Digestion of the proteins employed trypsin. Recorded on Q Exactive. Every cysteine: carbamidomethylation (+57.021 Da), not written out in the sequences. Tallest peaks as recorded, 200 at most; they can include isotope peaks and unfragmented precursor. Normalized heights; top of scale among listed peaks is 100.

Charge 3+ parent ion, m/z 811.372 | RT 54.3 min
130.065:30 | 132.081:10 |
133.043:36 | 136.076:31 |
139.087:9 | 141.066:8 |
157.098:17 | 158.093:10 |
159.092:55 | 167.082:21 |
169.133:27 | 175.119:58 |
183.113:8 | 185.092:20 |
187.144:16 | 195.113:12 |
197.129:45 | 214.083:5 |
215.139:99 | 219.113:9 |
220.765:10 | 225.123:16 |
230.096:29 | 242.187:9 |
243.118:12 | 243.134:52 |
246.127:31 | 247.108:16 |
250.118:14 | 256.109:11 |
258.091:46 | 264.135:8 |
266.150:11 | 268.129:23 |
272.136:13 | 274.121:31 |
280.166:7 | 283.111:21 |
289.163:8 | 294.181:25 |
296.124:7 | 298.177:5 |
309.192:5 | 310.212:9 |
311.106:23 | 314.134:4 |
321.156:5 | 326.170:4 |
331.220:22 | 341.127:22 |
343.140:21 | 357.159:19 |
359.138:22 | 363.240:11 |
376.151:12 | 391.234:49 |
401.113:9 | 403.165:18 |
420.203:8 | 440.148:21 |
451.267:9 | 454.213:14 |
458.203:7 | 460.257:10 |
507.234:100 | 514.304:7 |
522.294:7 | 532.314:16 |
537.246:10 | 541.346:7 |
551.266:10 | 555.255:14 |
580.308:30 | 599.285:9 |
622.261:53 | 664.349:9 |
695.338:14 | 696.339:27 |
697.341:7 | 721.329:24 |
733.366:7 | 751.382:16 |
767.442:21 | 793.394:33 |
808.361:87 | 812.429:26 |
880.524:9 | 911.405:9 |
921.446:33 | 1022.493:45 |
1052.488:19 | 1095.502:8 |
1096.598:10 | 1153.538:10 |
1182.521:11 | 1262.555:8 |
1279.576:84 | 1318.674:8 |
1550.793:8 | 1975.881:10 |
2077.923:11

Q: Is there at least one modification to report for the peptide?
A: No modification to report.

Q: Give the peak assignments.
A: 175.119 y1; 289.163 y2; 420.203 y3; 507.234 y4; 622.261 y5; 721.329 y6; 808.361 y7; 921.446 y8; 1022.493 y9; 1182.521 y10; 1279.576 y11; 274.121 b2; 458.203 b4; 555.255 b5; 751.382 b7; 911.405 b8; 1153.538 b10; 158.093 y1-NH3; 272.136 y2-NH3; 1262.555 y11-NH3; 256.109 b2-H2O; 343.140 b3-H2O; 537.246 b5-H2O; 733.366 b7-H2O; 246.127 a2; 294.181 internal PPV; 341.127 internal PCT-H2O; 357.159 internal PVC; 359.138 internal PCT; 391.234 internal PPPV; 403.165 internal CLE; 454.213 internal PPVC; 551.266 internal PPPVC; 599.285 internal PVCLE; 664.349 internal PPPVCL; 696.339 internal PPVCLE; 133.043 imm(C(cam)); 159.092 imm(W); 697.341 internal PPVCLE 13C

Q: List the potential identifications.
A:
- WSSPPPVCLEPCTLSVDSMNR (prob. 99%)

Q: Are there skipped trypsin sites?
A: None.

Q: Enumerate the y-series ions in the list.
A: y1, y2, y3, y4, y5, y6, y7, y8, y9, y10 and y11.